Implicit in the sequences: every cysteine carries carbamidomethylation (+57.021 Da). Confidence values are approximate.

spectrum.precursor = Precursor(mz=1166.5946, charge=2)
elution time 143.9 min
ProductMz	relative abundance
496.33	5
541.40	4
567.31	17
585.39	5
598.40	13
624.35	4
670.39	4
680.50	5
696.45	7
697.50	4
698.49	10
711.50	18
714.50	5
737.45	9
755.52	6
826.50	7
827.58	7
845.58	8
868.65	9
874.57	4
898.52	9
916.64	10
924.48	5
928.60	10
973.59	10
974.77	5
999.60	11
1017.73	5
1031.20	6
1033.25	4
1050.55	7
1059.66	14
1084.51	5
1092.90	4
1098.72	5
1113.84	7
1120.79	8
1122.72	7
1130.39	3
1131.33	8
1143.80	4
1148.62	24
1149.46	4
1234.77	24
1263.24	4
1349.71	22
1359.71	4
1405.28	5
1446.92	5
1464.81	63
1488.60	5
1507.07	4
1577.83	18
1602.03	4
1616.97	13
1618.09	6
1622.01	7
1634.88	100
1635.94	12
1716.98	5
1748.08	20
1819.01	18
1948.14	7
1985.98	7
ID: TLGIEAIGIDDNFFDLGGHSLK
Probability correct: 99%
Molecular formula: C105H162N26O34
Calculated monoisotopic mass: 2331.1747 Da
Share of listed intensity explained: 69%
Bond coverage: 17 of 21
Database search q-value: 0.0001
Taxon: Bacillus subtilis
Neutral mass: 2331.175 Da
Stretches of unproven order: T1-L2, G18-H19, S20-K22
Ion assignments:
496.33 → b(5)-H2O
541.40 → y(5)
567.31 → b(6)-H2O
585.39 → b(6)
598.40 → y(6)
680.50 → b(7)-H2O
698.49 → b(7)
711.50 → y(7)
737.45 → b(8)-H2O
755.52 → b(8)
826.50 → y(8)
868.65 → b(9)
874.57 → y(16)^2+
973.59 → y(9)
974.77 → y(9) M+1
1031.20 → y(19)^2+
1059.66 → y(20)^2+
1098.72 → b(11)
1120.79 → y(10)
1234.77 → y(11)
1349.71 → y(12)
1359.71 → b(13)
1464.81 → y(13)
1577.83 → y(14)
1622.01 → b(15)
1634.88 → y(15)
1635.94 → y(15) M+1
1716.98 → b(16)-H2O
1748.08 → y(16)
1819.01 → y(17)
1948.14 → y(18)
1985.98 → b(19)

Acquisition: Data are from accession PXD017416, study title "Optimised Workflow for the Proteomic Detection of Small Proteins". Taxonomy: Bacillus subtilis subsp. subtilis str. 168. Recorded for this sample: strain: 168 trp+; material: cells; extract: trypsin digest; method: LTQ Orbitrap Elite, CID. Digestion of the proteins employed trypsin. Dissociation method: CID. Fragment tolerance: 0.5 m/z.